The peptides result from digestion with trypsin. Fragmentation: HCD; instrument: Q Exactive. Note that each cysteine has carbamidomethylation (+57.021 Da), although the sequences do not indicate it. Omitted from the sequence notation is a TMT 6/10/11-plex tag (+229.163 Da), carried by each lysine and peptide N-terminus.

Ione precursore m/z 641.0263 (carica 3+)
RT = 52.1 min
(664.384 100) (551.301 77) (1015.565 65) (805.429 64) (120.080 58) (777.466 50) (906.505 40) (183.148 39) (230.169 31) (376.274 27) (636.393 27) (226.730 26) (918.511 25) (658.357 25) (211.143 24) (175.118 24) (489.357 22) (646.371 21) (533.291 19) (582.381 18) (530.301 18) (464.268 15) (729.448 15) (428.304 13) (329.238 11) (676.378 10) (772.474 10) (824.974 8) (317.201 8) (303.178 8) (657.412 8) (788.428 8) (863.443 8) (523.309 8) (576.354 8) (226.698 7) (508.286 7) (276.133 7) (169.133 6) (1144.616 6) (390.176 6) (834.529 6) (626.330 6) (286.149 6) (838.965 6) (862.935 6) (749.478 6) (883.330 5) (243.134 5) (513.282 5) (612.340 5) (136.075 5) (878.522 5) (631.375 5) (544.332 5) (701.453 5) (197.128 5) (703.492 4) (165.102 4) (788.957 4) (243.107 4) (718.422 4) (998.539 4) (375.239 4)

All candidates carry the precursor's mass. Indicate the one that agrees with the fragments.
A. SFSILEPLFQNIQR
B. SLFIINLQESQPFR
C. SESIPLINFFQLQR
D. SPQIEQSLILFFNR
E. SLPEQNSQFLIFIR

Choice A (SFSILEPLFQNIQR).

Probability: 99%
Interpreted peaks:
120.08	imm. F
175.12	y1+
183.15	int PL-CO
211.14	int PL
230.17	cleaved tag
243.11	int QN
243.13	int LE
276.13	int FQ
286.15	y2-NH3+
303.18	y2+
317.20	b1+
390.18	int FQN
464.27	b2+
508.29	y8++
513.28	y4-NH3+
523.31	a3+
530.30	y4+
533.29	b3-H2O+
551.30	b3+
636.39	a4+
646.37	b4-H2O+
658.36	y5+
664.38	b4+
749.48	a5+
777.47	b5+
805.43	y6+
878.52	a6+
906.51	b6+
918.51	y7+
998.54	y8-NH3+
1015.57	y8+
1144.62	y9+